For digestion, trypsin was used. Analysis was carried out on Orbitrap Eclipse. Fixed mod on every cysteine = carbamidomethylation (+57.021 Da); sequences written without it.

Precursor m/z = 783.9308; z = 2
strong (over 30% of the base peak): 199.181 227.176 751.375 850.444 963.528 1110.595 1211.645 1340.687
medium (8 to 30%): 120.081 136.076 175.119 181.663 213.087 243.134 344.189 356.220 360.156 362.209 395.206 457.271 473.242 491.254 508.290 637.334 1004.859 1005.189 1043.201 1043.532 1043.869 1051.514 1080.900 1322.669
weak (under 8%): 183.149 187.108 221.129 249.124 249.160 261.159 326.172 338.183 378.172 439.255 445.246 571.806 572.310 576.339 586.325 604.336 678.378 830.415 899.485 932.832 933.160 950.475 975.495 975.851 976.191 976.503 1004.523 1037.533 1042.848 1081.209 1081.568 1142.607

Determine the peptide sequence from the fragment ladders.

For precursor m/z 783.9308 and charge 2+: neutral mass 1565.847 Da.

Starting from water plus a proton (19.018), the y series reads from the C-terminus:
y1 175.119: +156.101 = R
y2 338.183: +163.064 = Y
y3 395.206: +57.023 = G
y4 508.290: +113.084 = L/I
y5 637.334: +129.044 = E
y6 751.375: +114.041 = N
y7 850.444: +99.069 = V
y8 963.528: +113.084 = L/I
y9 1110.595: +147.067 = F
y10 1211.645: +101.050 = T
y11 1340.687: +129.042 = E
Taking the last y ion from MH+ leaves 226.17 = perhaps L/I + L/I

b series read N-terminus first; origin at a proton (1.007):
b2 227.176: +226.169 = perhaps L/I + L/I
b3 356.220: +129.044 = E
b4 457.271: +101.051 = T
b5 604.336: +147.065 = F

These singly charged ions give only part of the sequence: <gap 226.169>ETFLVNELGYR. L = Leu or Ile.

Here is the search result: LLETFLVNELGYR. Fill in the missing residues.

Gap 226.169 -> LL (226.168)
The peptide's calculated mass is 1565.845 Da.

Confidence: 0.99
Peaks accounted for: 175.119 (y1 +R) | 338.183 (y2 +Y) | 395.206 (y3 +G) | 508.290 (y4 +L) | 637.334 (y5 +E) | 751.375 (y6 +N) | 850.444 (y7 +V) | 963.528 (y8 +L) | 1110.595 (y9 +F) | 1211.645 (y10 +T) | 1340.687 (y11 +E) | 227.176 (b2 +LL) | 356.220 (b3 +E) | 457.271 (b4 +T) | 604.336 (b5 +F) | 1322.669 (y11-H2O) | 439.255 (b4-H2O) | 586.325 (b5-H2O) | 199.181 (a2) | 576.339 (a5) | 221.129 (int. TF-CO) | 243.134 (int. LE) | 249.124 (int. TF) | 261.159 (int. FL) | 362.209 (int. TFL) | 491.254 (int. LETF) | 120.081 (imm(F)) | 136.076 (imm(Y))